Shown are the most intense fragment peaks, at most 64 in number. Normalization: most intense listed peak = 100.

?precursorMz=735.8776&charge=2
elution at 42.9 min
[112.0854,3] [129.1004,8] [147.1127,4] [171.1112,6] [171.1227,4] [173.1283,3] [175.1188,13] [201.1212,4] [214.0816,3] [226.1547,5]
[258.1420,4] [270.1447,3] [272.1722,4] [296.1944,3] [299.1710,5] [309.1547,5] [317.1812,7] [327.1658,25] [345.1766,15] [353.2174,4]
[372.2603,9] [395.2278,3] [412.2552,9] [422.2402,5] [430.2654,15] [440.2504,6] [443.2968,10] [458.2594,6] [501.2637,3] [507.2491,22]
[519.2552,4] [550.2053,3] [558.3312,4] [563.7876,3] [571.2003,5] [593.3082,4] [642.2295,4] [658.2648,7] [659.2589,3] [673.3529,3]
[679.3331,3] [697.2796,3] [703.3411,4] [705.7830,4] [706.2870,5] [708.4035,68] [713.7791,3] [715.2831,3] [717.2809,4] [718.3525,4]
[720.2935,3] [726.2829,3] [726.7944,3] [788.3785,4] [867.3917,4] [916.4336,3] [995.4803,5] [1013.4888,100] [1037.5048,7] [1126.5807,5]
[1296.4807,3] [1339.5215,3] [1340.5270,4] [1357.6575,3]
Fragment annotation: 147.1127 = y1 +K; 372.2603 = y3 +PK; 443.2968 = y4 +A; 558.3312 = y5 +D; 673.3529 = y6 +D; 788.3785 = y7 +D; 916.4336 = y8 +Q; 1013.4888 = y9 +P; 507.2491 = y9++; 1126.5807 = y10 +L; 563.7876 = y10++; 1357.6575 = y13 +GSS; 679.3331 = y13++; 171.1112 = b2 +IG; 258.1420 = b3 +S; 345.1766 = b4 +S; 458.2594 = b5 +L; 129.1004 = y1-H2O; 995.4803 = y9-H2O; 327.1658 = b4-H2O; 440.2504 = b5-H2O; 317.1812 = a4; 430.2654 = a5; 173.1283 = internal-SL-CO; 201.1212 = internal-SL; 226.1547 = internal-PK; 571.2003 = internal-PQDDD
First choice: IGSSLPQDDDAPKK (99%)
Modified residues: none; Mass error: +3.0 ppm; Cleavages seen: 12 of 13; Taxon: Homo sapiens; Order not shown by the fragments: P12-K13

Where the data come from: Species in the dataset: Homo sapiens and Mus musculus. Protease for the digest: trypsin. Spectra from Q Exactive.